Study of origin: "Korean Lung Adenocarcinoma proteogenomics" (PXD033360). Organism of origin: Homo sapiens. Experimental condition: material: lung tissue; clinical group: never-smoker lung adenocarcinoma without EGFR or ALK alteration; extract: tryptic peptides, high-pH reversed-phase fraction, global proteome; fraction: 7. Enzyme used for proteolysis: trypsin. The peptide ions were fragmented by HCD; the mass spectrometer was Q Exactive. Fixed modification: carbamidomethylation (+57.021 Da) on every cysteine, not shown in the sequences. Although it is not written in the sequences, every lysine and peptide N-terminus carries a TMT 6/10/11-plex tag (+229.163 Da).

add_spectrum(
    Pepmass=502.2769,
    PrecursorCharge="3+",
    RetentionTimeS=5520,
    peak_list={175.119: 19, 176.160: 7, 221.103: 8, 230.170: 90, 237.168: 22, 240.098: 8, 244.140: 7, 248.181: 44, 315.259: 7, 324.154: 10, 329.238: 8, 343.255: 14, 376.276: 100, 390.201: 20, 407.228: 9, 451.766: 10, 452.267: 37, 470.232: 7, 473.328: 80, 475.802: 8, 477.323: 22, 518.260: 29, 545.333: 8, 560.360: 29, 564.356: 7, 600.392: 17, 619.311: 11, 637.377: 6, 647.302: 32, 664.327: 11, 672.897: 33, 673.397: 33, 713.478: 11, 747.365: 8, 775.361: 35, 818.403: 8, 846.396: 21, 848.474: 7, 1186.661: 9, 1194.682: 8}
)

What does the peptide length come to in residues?
Peptide length = 9 residues.

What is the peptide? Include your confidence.
CQEQAVSPK [0.99]

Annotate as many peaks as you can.
cleaved tag	230.17
y2++	237.17
y1	376.28
b1	390.20
y2	473.33
b2	518.26
y3	560.36
a3	619.31
b3	647.30
a4	747.37
b4	775.36
a5	818.40
b5	846.40